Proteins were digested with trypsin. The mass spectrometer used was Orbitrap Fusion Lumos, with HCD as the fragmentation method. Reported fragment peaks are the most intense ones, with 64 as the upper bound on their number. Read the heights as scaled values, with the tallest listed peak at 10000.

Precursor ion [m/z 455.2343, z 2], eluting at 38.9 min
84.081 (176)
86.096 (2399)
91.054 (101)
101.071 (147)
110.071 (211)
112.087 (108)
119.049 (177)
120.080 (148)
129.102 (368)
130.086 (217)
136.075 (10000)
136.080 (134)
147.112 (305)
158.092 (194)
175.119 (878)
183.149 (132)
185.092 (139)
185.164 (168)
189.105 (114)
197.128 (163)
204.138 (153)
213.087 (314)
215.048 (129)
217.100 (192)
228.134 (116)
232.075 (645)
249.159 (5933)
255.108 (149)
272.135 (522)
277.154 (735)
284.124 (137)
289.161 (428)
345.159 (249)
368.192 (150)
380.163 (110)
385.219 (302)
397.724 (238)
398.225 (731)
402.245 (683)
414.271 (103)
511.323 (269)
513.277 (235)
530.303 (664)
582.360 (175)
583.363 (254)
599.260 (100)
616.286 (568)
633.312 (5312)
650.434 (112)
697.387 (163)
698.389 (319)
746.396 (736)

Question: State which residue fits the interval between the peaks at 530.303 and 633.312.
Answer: Gap: 103.009 | Match: cysteine (C) | Residue mass: 103.009

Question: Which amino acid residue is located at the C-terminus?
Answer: Arginine (R)

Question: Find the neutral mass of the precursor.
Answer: 908.454 Da, found by subtracting 1.00728 from the m/z and multiplying the difference by 2.

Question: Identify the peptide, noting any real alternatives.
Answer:
  YICQLNR (0.98)

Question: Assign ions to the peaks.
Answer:
y1: 175.119
y2: 289.161
y3: 402.245
y4: 530.303
y5: 633.312
y6: 746.396
b2: 277.154
b3: 380.163
y1-NH3: 158.092
y2-NH3: 272.135
y3-NH3: 385.219
y4-NH3: 513.277
y5-NH3: 616.286
a2: 249.159
internal IC-CO: 189.105
internal IC: 217.100
internal LN: 228.134
internal CQ: 232.075
internal ICQ: 345.159
imm(L/I): 86.096
imm(Q): 101.071
imm(R-NH3): 112.087
imm(Y): 136.075